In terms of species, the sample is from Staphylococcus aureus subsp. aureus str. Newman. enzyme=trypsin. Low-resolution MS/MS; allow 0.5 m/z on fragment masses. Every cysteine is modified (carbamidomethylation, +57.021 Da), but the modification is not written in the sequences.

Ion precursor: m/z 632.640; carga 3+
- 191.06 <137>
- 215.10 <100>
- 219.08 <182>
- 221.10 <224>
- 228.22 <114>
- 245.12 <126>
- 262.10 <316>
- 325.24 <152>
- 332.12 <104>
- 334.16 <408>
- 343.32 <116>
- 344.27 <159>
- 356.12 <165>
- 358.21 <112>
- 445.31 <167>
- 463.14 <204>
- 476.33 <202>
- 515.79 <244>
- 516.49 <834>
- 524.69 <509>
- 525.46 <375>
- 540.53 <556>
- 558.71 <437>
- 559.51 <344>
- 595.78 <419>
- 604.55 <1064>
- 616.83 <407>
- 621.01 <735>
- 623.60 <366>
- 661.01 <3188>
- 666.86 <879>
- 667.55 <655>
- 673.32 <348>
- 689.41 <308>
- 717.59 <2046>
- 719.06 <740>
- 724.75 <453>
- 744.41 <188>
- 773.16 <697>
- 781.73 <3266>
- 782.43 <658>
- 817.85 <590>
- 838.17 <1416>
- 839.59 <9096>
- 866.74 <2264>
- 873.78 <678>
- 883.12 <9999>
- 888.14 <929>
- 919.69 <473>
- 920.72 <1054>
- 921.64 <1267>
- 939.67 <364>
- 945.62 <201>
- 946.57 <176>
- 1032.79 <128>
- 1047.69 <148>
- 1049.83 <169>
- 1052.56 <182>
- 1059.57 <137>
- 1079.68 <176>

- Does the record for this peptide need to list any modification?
  Negative.

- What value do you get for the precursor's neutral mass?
  1894.898 Da, found by subtracting 1.00728 from the m/z and multiplying the difference by 3.

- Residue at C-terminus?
  The residue is lysine (K).

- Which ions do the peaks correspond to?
  262.10 -> y2; 334.16 -> b3; 463.14 -> b4; 476.33 -> y8 2+; 540.53 -> y9 2+; 604.55 -> y10 2+ or y5; 661.01 -> y11 2+; 689.41 -> b6; 717.59 -> y12 2+; 781.73 -> y13 2+; 817.85 -> b14 2+; 839.59 -> y14 2+; 866.74 -> b15-H2O 2+; 883.12 -> y15 2+; 945.62 -> b8

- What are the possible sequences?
  MSDEILQQFEAVKDDK
Confidence in the match: 99%

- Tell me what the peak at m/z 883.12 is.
  m/z 883.12 = y15 2+; the last 15 residues (SDEILQQFEAVKDDK), charge 2+.

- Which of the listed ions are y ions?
  y2, y8, y9, y11, y12, y13, y14 and y15.

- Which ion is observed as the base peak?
  m/z 883.12: y15 2+, the last 15 residues (SDEILQQFEAVKDDK), charge 2+.

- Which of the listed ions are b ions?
  b3, b4, b6, b8 and b14.